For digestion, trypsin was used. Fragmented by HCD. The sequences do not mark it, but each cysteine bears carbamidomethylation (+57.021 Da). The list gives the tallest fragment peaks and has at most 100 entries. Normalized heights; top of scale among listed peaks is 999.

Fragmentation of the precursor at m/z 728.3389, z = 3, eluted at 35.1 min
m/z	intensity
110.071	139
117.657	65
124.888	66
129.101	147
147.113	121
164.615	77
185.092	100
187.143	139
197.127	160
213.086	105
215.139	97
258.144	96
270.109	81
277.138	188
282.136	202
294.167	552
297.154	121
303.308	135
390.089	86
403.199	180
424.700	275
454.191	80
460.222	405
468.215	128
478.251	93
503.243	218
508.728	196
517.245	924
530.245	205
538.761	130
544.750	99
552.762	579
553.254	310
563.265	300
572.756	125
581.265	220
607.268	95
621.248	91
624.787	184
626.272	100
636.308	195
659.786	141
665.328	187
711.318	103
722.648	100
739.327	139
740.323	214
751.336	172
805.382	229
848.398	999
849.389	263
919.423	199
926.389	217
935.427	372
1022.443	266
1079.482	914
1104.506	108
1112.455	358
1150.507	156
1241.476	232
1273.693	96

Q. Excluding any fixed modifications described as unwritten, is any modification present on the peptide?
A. No, nothing to report.

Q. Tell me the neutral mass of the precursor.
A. That works out to 2181.995 Da: (m/z − 1.00728) × 3.

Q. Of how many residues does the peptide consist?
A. Residues: 21.

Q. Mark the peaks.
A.
- 848.398: y_8
- 517.245: b_9^2
- 1079.482: y_11
- 552.762: b_10^2
- 294.167: b_2
- 460.222: b_8^2
- 935.427: y_9
- 563.265: b_5
- 424.700: y_8^2
- 1022.443: y_10
- 805.382: b_7
- 581.265: b_11^2
- 282.136: b_5^2
- 919.423: b_8
- 508.728: b_9-NH3^2
- 636.308: y_6
- 277.138: b_2-NH3
- 624.787: b_12^2
- 403.199: b_7^2
- 751.336: y_7
- 1150.507: y_12
- 129.101: y_1-H2O
- 659.786: b_13-NH3^2
- 110.071: imm H
- 468.215: y_9^2
- 572.756: b_11-NH3^2
- 147.113: y_1
- 1104.506: b_10
- 213.086: int. PD
- 185.092: int. SP
- 626.272: int. PGDIEN
- 722.648: prec-NH3^3
- 258.144: y_2-H2O
- 478.251: y_4
- 270.109: int. PGD

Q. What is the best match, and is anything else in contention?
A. HRPGDIENNAGSSPDSATTEK (confidence 99%)

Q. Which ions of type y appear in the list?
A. y1, y4, y6, y7, y8, y9, y10, y11 and y12.

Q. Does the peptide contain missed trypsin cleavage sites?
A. No missed sites.

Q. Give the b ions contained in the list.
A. b2, b5, b7, b8, b9, b10, b11 and b12.

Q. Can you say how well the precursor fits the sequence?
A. We calculate m/z 728.3368, so the error is +2.8 ppm.